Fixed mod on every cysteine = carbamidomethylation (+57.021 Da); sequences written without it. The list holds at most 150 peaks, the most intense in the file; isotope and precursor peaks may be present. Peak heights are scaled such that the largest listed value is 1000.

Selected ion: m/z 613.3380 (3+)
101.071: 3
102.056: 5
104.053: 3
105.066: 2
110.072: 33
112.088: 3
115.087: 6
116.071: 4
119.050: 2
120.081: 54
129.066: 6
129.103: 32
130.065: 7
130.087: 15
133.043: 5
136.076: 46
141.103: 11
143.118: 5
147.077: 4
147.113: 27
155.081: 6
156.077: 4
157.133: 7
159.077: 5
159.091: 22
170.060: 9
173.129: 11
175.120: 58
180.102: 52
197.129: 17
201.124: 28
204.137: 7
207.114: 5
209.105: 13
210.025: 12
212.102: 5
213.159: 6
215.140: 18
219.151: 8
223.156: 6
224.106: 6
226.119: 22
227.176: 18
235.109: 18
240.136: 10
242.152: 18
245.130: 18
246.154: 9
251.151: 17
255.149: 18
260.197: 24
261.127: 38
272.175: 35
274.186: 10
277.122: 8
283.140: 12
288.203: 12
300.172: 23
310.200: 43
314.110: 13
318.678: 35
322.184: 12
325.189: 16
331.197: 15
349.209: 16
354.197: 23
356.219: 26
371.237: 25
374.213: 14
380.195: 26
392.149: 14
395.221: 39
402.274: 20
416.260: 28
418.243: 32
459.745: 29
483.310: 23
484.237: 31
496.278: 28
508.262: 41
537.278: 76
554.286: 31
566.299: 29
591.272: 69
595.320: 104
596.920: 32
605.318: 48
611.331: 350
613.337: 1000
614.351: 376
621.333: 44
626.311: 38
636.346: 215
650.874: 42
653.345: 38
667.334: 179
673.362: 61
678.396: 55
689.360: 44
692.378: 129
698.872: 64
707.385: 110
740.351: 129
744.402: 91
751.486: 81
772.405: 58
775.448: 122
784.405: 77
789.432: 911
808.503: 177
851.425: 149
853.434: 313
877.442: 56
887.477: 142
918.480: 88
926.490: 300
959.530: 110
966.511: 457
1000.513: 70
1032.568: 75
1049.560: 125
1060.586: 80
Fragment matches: y1 +R (175.120); y2 +A (246.154); y4 +VM[Dioxidation] (508.262); y5 +L (621.333); y6 +A (692.378); y7 +P (789.432); y7(2+) (395.221); y9 +GL (959.530); y10 +T (1060.586); b2 +HA (209.105); b6 (537.278); b7 +V (636.346); b7(2+) (318.678); b8 +A (707.385); b8(2+) (354.197); b12 (1049.560); y7-NH3 (772.405); b11-H2O (918.480); b11-H2O(2+) (459.745); precursor(3+) (613.337); int(AVA) (242.152); immonium M (104.053); immonium H (110.072); immonium R-NH3 (112.088)
Best candidate: HAVASAVAATGLPALVM[Dioxidation]AR
Assignment confidence: good
PTMs: dioxidation on M17
Chemical formula: C79H136N24O24S
Mass error: +2.3 ppm
Share of listed intensity explained: 40%
Cleavages seen: 12 of 18

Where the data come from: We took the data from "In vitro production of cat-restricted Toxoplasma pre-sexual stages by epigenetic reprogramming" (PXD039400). Species listed for the study: Homo sapiens and Toxoplasma gondii RH. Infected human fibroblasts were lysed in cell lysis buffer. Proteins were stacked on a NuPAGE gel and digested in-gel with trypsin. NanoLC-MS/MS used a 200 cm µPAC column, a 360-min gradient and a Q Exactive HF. Experimental condition: strain: RH AP2XII-1 mAID / AP2XI-2 mAID; material: infected human foreskin fibroblast cells; genotype: AP2XII-1 and AP2XI-2 conditional double knockdown (auxin-inducible degron); treatment: indole-3-acetic acid (AP2 depletion); time: 48 h; medium: DMEM with 10% fetal bovine serum. The protease used was trypsin. The peptides were measured on Q Exactive HF.